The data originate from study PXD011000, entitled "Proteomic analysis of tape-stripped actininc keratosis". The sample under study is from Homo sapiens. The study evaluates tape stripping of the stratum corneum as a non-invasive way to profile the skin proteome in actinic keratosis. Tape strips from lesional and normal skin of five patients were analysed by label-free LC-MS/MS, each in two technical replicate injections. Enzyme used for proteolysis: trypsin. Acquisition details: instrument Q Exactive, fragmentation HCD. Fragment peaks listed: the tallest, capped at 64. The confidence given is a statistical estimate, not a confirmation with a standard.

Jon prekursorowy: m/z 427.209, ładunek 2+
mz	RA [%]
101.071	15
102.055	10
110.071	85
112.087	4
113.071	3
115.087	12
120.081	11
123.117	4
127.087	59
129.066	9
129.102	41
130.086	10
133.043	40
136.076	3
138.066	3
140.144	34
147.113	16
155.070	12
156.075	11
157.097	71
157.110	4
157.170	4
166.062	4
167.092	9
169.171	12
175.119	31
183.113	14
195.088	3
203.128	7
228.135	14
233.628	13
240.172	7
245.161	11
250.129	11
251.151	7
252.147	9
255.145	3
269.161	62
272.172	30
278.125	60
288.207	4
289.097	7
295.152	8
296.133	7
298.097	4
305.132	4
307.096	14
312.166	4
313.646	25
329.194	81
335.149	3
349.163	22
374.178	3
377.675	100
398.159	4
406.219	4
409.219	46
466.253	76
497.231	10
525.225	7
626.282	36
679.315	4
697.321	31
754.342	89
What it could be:
1) VGAC[Carbamidomethyl]HGPR: 0.99
PTMs: carbamidomethylation on C4 | Chemical formula: C34H56N14O10S | Monoisotopic mass: 852.4025 Da | Intensity explained: 64% | Bond coverage: 7 of 7 | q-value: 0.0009 | Protein: Proactivator polypeptide-like 1 (PSAPL1, Q6NUJ1) | Species: Homo sapiens | Stretches of unproven order: none
Labelled peaks: 377.675 -> y7(2+) | 754.342 -> y7 | 110.071 -> Imm-H | 329.194 -> y3 | 466.253 -> y4 | 157.097 -> b2 | 129.102 -> a2 | 133.043 -> Imm-C(cam) | 626.282 -> y5 | 697.321 -> y6 | 175.119 -> y1 | 272.172 -> y2 | 313.646 -> y5(2+) | 349.163 -> y6(2+) | 101.071 -> int. GA-28 | 228.135 -> b3 | 233.628 -> y4(2+) | 497.231 -> a5 | 129.066 -> int. GA | 167.092 -> int. HG-28 | 289.097 -> int. GAC[Carbamidomethyl] | 525.225 -> b5 | 312.166 -> y3-17 | 305.132 -> y5-17(2+) | 157.110 -> y1-18 | 298.097 -> int. C[Carbamidomethyl]H | 112.087 -> Imm-R-17 | 255.145 -> y2-17 | 195.088 -> int. HG